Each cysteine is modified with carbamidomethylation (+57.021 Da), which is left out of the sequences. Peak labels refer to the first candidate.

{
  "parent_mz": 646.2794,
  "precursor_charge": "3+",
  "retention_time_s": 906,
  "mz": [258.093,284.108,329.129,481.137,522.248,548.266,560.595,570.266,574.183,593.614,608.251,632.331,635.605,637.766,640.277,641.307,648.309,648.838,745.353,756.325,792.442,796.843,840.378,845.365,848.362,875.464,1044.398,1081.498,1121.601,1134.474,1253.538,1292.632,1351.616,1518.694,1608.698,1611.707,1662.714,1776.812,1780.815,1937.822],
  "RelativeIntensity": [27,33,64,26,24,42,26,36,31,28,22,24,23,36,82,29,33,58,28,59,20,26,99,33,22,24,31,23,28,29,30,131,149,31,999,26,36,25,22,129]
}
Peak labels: [(258.093, "b2"), (329.129, "b3"), (548.266, "y4"), (640.277, "prec-H2O³⁺"), (745.353, "y6-NH3"), (756.325, "y13²⁺"), (840.378, "y15²⁺"), (875.464, "y7"), (1351.616, "y12"), (1608.698, "y14"), (1662.714, "y15-NH3"), (1776.812, "y16")]
Proposed peptides: {"CPAPCSCAGTLVDCGRR": 0.90}
Elemental formula: C74H125N27O26S4; Mass error: -0.4 ppm; Share of listed intensity explained: 62%; Bonds covered: 7 of 16; Protein match: Platelet glycoprotein Ib beta chain (GP1BB, P13224); Termini: one end was not made by the enzyme; Stretches of unproven order: S6-T10, L11-D13, C14-R17

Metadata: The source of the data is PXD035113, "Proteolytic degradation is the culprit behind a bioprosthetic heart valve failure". The analysed material came from Homo sapiens. Enzyme used for proteolysis: trypsin. Mass spectrometer: maXis.